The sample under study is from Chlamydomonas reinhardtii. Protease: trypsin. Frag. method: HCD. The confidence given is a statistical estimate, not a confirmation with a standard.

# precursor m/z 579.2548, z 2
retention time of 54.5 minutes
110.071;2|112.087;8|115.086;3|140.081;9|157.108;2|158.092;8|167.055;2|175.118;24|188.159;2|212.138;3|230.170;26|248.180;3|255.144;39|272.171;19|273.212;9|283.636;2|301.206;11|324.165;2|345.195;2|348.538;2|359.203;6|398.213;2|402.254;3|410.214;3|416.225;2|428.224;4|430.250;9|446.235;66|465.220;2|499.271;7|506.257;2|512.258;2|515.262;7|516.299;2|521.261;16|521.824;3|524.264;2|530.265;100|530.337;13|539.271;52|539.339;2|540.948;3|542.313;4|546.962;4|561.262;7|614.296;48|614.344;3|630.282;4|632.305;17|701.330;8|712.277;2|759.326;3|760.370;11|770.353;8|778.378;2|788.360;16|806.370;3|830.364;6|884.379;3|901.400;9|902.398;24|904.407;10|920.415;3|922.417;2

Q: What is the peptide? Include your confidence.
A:
- (tmt)-AES(ph)DSSPR (firm, 99%)

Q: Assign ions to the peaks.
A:
112.087 → imm R-NH3
157.108 → y1-H2O
158.092 → y1-NH3
175.118 → y1
230.170 → whole tag
255.144 → y2-NH3
272.171 → y2
273.212 → a1
301.206 → b1
359.203 → y3
402.254 → a2
428.224 → y4-H2O
430.250 → b2
446.235 → y4
499.271 → b3-H3PO4
530.265 → prec-H3PO4^2
561.262 → y5
614.296 → b4-H3PO4
630.282 → y6-H3PO4
701.330 → b5-H3PO4
712.277 → b4
759.326 → y7-H3PO4
788.360 → b6-H3PO4

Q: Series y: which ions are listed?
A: y1, y2, y3, y4 and y5.

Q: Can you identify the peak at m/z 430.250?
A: The peak at m/z 430.250 comes from b2, that is, the first 2 residues (AE), charge 1+.